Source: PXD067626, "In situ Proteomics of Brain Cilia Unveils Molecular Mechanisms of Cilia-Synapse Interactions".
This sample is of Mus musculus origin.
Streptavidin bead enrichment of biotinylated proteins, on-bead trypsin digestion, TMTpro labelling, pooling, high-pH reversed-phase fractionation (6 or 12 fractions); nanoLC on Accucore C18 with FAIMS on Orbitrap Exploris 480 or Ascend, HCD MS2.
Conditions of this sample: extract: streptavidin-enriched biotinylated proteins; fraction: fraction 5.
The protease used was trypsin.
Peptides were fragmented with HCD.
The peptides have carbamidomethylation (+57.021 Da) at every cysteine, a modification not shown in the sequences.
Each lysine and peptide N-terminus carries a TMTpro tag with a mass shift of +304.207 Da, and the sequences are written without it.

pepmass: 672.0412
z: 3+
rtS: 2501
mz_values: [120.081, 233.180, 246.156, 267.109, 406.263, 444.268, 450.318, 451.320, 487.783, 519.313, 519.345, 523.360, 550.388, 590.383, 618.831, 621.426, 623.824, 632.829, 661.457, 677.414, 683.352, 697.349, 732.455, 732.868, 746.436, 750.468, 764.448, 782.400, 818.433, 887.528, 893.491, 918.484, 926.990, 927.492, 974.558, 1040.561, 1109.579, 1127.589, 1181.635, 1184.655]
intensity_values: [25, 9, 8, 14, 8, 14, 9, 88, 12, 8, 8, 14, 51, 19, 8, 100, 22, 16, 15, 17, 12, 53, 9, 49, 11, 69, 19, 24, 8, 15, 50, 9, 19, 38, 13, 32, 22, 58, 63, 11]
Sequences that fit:
- TLASSEFSHEAVK (prob. 0.99)
Precursor mass error: -0.5 ppm | Matched intensity: 78% | Cleavages seen: 12 of 12 | Peptide ends: one end was not made by the enzyme
Peak identities:
120.081 → imm(F)
267.109 → int(HE)
406.263 → b1
444.268 → y5++
451.320 → y1
487.783 → y6++
519.345 → b2
550.388 → y2
590.383 → b3
621.426 → y3
623.824 → b9-H2O++
632.829 → b9++
677.414 → b4
697.349 → b10++
732.455 → y4-H2O
732.868 → b11++
746.436 → b5-H2O
750.468 → y4
764.448 → b5
782.400 → b12++
887.528 → y5
893.491 → b6
974.558 → y6
1040.561 → b7
1109.579 → b8-H2O
1127.589 → b8